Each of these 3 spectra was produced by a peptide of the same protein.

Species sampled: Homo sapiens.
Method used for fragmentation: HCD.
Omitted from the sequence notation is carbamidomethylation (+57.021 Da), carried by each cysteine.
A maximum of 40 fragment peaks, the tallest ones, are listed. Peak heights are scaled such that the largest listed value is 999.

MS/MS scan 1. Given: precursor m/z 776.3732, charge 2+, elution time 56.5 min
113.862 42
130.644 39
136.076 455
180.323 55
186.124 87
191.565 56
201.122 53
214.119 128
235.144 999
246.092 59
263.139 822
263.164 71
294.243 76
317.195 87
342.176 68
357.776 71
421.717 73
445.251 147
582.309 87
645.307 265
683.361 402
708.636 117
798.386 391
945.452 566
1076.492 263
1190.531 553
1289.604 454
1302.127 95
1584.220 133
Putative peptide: YVVNMFDTHQAAR
Assignment confidence: 0.99
Other possibilities: none found
Annotation: 235.144 = a2, 263.139 = b2, 945.452 = y8, 1190.531 = y10, 136.076 = imm(Y), 1289.604 = y11, 683.361 = y6, 798.386 = y7, 645.307 = y11++, 1076.492 = y9, 445.251 = y4, 214.119 = int(VN), 317.195 = y3, 186.124 = int(VN-CO), 582.309 = y5, 246.092 = int(NM)

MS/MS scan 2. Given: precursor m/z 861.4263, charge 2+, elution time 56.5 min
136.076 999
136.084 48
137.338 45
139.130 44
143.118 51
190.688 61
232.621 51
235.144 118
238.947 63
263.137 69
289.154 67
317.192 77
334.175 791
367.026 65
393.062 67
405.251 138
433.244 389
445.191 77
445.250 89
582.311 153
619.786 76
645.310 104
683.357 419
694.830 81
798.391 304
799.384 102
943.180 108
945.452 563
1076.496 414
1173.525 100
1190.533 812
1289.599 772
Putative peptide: GLYVVNMFDTHQAAR
Assignment confidence: 0.99
Other possibilities: none found
Annotation: 136.076 = imm(Y), 1190.533 = y10, 334.175 = b3, 1289.599 = y11, 945.452 = y8, 683.357 = y6, 1076.496 = y9, 433.244 = b4, 798.391 = y7, 582.311 = y5, 405.251 = a4, 235.144 = int(YV-CO), 645.310 = y11++, 1173.525 = y10-NH3, 445.250 = y4, 694.830 = y12++, 317.192 = y3, 263.137 = int(YV), 143.118 = a2

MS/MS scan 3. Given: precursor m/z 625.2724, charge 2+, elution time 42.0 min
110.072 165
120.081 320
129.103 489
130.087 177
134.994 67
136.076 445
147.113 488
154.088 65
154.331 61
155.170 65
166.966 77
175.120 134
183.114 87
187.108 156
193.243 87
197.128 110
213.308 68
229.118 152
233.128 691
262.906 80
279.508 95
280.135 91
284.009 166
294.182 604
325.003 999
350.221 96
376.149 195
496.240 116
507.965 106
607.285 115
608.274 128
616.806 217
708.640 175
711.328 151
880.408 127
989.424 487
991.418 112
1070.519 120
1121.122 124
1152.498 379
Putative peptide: PYDYSQSDFK
Assignment confidence: 0.99
Other possibilities: none found
Annotation: 233.128 = a2, 294.182 = y2, 129.103 = y1-H2O, 147.113 = y1, 989.424 = y8, 136.076 = imm(Y), 1152.498 = y9, 120.081 = imm(F), 376.149 = b3, 130.087 = y1-NH3, 711.328 = y6, 496.240 = y4

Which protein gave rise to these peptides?
Exosome complex component 10 (EXOSC10, Q01780).

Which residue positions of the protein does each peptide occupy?
GLYVVNMFDTHQAAR (380-394), YVVNMFDTHQAAR (382-394), PYDYSQSDFK (817-826).

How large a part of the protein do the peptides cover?
They account for 25 of the protein's 885 residues (3%).